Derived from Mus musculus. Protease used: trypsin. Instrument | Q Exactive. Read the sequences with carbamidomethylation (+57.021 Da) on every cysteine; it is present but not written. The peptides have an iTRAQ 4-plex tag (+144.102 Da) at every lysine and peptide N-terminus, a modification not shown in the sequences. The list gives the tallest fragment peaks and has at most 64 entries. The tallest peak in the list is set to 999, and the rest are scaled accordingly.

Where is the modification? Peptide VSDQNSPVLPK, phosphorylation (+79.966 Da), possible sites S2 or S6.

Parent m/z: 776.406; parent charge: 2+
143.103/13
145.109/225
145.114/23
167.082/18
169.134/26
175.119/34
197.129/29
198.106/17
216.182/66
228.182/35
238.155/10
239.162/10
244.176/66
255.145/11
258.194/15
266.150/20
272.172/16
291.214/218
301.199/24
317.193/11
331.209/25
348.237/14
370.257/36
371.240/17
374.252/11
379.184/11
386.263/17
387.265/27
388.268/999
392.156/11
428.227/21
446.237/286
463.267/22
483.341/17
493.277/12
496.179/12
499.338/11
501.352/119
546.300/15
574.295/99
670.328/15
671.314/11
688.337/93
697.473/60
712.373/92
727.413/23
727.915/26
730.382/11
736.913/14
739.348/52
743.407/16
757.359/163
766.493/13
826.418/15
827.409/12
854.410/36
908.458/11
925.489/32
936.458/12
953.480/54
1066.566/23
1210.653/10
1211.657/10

Ion evidence (b3 at 446.237, b4 at 574.295 and b5 at 688.337) fits S6, not S2. site: S6 | peptide: VSDQNS[Phospho]PVLPK.

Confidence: secure
What each peak is: 145.109 = intact tag; 169.134 = internal PV-CO; 197.129 = internal PV; 216.182 = a1; 244.176 = b1; 291.214 = y1; 331.209 = b2; 370.257 = y2-H2O; 371.240 = y2-NH3; 388.268 = y2; 428.227 = b3-H2O; 446.237 = b3; 483.341 = y3-H2O; 501.352 = y3; 546.300 = a4; 574.295 = b4; 670.328 = b5-H2O; 671.314 = b5-NH3; 688.337 = b5; 697.473 = y5; 727.413 = precursor-H3PO4 2+; 727.915 = precursor-H3PO4 2+ isotope; 757.359 = b6-H3PO4; 766.493 = y6-H3PO4; 854.410 = b7-H3PO4; 953.480 = b8-H3PO4; 1066.566 = b9-H3PO4; 1210.653 = y10-H3PO4; 1211.657 = y10-H3PO4 isotope